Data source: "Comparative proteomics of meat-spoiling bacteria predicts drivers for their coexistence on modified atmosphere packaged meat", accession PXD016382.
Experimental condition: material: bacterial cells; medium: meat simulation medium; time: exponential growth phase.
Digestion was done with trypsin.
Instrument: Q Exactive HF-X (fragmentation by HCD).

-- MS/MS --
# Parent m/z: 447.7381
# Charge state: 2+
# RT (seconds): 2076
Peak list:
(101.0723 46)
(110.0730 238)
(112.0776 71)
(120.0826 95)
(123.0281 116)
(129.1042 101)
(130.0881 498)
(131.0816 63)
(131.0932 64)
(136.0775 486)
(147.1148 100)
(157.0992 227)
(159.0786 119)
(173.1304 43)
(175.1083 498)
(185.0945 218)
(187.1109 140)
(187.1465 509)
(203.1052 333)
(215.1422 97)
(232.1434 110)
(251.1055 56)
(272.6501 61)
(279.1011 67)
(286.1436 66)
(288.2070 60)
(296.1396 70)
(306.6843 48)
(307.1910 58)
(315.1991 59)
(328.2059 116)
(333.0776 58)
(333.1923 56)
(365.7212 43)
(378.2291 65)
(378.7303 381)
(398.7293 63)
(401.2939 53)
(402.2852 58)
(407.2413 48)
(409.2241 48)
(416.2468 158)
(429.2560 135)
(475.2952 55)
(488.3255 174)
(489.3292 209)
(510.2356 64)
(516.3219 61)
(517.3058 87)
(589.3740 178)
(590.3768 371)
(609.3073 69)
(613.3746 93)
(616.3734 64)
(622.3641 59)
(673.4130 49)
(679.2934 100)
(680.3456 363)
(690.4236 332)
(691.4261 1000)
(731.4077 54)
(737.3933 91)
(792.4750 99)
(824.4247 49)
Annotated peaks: 130.0881 is y1-NH3, 136.0775 is Y immonium, 129.1042 is y1-H2O, 147.1148 is y1, 517.3058 is y5, 279.1011 is b2, 616.3734 is y6, 131.0932 is y1-NH3 13C, 251.1055 is a2, 731.4077 is y7
Top candidate: YDVN(deam)ALAK
Confidence: tentative, 60%